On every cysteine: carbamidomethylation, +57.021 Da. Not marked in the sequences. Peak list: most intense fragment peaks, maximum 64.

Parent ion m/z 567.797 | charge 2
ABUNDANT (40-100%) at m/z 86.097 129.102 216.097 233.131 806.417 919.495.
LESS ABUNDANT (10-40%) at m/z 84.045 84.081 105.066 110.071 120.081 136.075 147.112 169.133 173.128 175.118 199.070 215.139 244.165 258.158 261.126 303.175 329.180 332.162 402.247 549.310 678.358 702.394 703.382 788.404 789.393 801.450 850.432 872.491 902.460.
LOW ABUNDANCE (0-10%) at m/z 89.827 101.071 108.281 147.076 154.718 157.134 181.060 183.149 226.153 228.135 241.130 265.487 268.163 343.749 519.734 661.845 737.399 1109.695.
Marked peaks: 84.05 -> imm. E-H2O | 86.10 -> imm. L/I | 101.07 -> imm. Q | 120.08 -> imm. F | 175.12 -> y(1) | 199.07 -> b(2)-NH3 | 216.10 -> b(2) | 228.14 -> int VQ | 303.18 -> y(2) | 329.18 -> b(3) | 402.25 -> y(3) | 549.31 -> y(4) | 678.36 -> y(5) | 788.40 -> y(6)-H2O | 789.39 -> y(6)-NH3 | 806.42 -> y(6) | 902.46 -> y(7)-NH3 | 919.50 -> y(7)
Putative peptide: SQLQEFVQR
Confidence in the match: 99%
Calculated monoisotopic mass: 1133.5829 Da
Explained intensity: 48%
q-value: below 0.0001
Protein match: Ribonuclease 3 (rnc, A0ABM5LW77)
Protein positions: 178-186
Measured neutral mass: 1133.579 Da
Order not shown by the fragments: S1-Q2

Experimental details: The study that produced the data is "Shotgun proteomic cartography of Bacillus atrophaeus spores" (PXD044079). Source species: Bacillus atrophaeus ATCC 9372. Sample details: strain: ATCC 9372; material: spores; extract: SDS-PAGE single band, trypsin digest. The digest was prepared with trypsin. Mass spectrometer: Q Exactive HF.